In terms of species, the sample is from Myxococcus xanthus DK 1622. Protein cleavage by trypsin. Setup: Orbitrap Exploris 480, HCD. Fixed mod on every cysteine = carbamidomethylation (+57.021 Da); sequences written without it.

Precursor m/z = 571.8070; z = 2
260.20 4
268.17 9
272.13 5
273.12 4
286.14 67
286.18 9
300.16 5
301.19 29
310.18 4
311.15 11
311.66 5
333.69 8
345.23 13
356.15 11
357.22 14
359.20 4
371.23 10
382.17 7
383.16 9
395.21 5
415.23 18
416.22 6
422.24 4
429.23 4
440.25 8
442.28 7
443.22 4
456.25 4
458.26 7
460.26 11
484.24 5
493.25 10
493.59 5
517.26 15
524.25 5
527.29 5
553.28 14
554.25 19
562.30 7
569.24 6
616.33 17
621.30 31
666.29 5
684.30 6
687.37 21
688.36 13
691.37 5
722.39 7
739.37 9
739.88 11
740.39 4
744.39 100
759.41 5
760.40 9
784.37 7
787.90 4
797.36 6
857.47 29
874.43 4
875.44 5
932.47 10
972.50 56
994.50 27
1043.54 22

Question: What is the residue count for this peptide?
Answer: Residue count: 12.

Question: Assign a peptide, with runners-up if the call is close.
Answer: VADLGAVTDGPK (99%)

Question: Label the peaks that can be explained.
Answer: 301.19 is y(3) +GPK, 517.26 is y(5) +TD, 616.33 is y(6) +V, 687.37 is y(7) +A, 744.39 is y(8) +G, 857.47 is y(9) +L, 972.50 is y(10) +D, 1043.54 is y(11) +A, 286.14 is b(3) +VAD, 456.25 is b(5) +LG, 527.29 is b(6) +A, 300.16 is y(6)-NH3^2

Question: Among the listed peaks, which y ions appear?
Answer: y3, y5, y6, y7, y8, y9, y10 and y11.

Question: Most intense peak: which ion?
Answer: It is y(8) at m/z 744.39: the last 8 residues (GAVTDGPK), charge 1+.

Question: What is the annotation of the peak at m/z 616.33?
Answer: For m/z 616.33, the assignment is y(6): the last 6 residues (VTDGPK), charge 1+.

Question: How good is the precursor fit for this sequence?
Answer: Error +1.4 ppm vs. calculated m/z 571.8062.